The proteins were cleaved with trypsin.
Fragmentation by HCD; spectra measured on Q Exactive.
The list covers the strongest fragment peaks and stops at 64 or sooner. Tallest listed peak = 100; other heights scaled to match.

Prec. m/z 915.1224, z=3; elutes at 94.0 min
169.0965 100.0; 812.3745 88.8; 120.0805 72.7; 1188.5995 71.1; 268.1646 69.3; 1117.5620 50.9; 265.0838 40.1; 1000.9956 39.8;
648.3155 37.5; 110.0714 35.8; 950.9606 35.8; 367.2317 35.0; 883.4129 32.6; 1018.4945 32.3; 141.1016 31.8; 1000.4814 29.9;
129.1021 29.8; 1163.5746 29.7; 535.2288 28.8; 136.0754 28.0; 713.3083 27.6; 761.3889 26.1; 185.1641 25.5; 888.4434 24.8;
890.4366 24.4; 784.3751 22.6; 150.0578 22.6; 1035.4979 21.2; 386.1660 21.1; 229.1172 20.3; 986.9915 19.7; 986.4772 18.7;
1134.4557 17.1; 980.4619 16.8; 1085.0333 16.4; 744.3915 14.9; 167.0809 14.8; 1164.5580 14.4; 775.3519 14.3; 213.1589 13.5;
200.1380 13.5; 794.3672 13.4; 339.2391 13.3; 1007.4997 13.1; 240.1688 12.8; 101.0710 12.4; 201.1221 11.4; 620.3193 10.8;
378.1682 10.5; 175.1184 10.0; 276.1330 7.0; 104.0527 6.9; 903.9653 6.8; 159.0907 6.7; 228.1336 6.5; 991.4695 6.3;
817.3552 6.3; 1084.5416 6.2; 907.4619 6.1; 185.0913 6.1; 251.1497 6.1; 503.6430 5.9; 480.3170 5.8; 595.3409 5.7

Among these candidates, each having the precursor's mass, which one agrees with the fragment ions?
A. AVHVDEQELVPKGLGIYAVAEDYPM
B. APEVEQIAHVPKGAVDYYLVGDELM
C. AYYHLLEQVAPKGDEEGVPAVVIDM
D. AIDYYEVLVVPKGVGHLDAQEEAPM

Select C (AYYHLLEQVAPKGDEEGVPAVVIDM). Matched b and y ions by option: 1 for A, 2 for B, 14 for C and 1 for D.

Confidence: 99%
Assigned peaks:
150.0578,y1+
265.0838,y2+
378.1682,y3+
744.3915,y7+
535.2288,b4+
648.3155,b5+
761.3889,b6+
890.4366,b7+
1018.4945,b8+
1117.5620,b9+
1188.5995,b10+
950.9606,b17++
1000.4814,b18++
1084.5416,b20++
620.3193,a5+
268.1646,internal VAP
367.2317,internal VPAV
480.3170,internal PAVVI
595.3409,internal PAVVID
101.0710,imm(Q)
104.0527,imm(M)
110.0714,imm(H)
136.0754,imm(Y)